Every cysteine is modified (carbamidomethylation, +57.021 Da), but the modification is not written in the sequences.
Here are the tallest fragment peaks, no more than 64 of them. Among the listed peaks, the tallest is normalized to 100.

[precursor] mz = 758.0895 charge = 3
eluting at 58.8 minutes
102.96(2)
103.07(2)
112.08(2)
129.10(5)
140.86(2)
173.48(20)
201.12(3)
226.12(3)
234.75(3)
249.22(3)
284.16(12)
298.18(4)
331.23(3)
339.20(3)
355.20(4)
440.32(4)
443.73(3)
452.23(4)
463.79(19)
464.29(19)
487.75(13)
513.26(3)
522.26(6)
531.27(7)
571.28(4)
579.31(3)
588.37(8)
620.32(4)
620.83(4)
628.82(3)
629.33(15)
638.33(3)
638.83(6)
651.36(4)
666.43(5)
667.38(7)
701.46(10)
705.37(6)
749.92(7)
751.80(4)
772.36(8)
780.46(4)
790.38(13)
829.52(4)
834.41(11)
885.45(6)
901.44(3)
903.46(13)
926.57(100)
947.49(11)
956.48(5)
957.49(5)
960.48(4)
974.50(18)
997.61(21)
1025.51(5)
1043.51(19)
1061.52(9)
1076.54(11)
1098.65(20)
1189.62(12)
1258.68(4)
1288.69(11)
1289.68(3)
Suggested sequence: TPVGSFGGSLASLTAPQLGSIAIK
Match confidence: 95%
Mods: none
Error: -0.3 ppm
Share of listed intensity explained: 57%
Bond coverage: 13 of 23
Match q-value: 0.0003
Neutral mass: 2271.247 Da
Assignments:
- 129.10: y1-H2O
- 226.12: int PQ
- 298.18: b3
- 331.23: y3
- 355.20: b4
- 463.79: y9++
- 464.29: y9++ isotope
- 588.37: y6
- 701.46: y7
- 772.36: b9-H2O
- 790.38: b9
- 829.52: y8
- 885.45: b10-H2O
- 903.46: b10
- 926.57: y9
- 956.48: b11-H2O
- 957.49: b11-H2O isotope
- 974.50: b11
- 997.61: y10
- 1043.51: b12-H2O
- 1061.52: b12
- 1098.65: y11

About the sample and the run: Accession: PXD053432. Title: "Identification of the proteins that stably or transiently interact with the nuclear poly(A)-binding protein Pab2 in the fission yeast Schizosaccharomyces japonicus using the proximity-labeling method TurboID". Organism: Schizosaccharomyces japonicus. Enzyme: trypsin. The spectra come from Orbitrap Fusion, and fragmentation was by HCD.